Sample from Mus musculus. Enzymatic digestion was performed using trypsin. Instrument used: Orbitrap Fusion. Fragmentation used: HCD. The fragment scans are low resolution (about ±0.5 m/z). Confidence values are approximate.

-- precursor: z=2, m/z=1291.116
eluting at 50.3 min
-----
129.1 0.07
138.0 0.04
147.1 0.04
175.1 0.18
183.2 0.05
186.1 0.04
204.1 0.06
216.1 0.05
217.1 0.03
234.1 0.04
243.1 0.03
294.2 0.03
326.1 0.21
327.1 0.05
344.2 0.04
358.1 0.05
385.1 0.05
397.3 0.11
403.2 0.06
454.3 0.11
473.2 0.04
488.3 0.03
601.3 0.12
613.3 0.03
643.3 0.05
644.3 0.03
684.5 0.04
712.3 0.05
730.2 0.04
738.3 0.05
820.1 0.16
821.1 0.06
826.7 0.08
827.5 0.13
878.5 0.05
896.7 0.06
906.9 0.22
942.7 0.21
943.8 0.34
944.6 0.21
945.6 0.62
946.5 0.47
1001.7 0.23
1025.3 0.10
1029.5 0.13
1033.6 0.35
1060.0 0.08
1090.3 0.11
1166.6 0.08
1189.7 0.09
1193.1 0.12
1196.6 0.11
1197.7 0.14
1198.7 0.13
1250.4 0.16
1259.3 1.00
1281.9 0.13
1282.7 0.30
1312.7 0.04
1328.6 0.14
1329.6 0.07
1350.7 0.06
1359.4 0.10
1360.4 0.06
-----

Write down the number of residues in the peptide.
The peptide is 21 residues long.

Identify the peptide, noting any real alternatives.
1. SVSELPIM[Oxidation]HQDWLNGKEFKC[Trioxidation]R (fairly high)

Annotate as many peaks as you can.
175.1 → y1+
326.1 → y2+
385.1 → b4-H2O+
403.2 → b4+
454.3 → y3+
488.3 → a5+
601.3 → y4+
613.3 → b6+
712.3 → y5-H2O+
730.2 → y5+
1029.5 → y8+
1033.6 → y16++
1090.3 → y17++
1328.6 → y10+
1329.6 → y10+ isotope

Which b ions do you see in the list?
b4 and b6.